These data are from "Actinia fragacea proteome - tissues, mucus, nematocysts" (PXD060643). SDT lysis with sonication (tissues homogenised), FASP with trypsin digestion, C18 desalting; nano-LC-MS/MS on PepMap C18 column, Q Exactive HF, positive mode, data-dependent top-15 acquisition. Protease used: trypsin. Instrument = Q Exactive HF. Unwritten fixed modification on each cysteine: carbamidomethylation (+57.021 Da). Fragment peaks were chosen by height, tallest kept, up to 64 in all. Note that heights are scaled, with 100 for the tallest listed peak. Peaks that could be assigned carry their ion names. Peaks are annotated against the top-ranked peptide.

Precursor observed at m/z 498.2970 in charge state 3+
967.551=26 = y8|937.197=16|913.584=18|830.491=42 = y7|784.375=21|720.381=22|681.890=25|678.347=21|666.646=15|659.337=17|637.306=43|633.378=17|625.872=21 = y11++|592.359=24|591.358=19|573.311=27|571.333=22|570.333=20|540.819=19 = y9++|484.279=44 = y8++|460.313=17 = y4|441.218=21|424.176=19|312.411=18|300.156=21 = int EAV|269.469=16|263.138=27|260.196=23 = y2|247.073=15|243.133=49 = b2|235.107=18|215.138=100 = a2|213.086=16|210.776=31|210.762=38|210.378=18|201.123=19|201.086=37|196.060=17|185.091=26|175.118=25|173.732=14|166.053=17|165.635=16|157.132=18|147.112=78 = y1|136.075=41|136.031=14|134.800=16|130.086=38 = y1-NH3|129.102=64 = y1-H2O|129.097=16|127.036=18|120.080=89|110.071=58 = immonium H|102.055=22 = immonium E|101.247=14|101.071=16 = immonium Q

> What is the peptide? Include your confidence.
IEAVLHQLELSIK [0.99]

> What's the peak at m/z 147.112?
m/z 147.112: y1, the last residue (K), charge 1+.

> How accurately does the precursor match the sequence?
The error is +2.1 ppm relative to the theoretical m/z of 498.2960.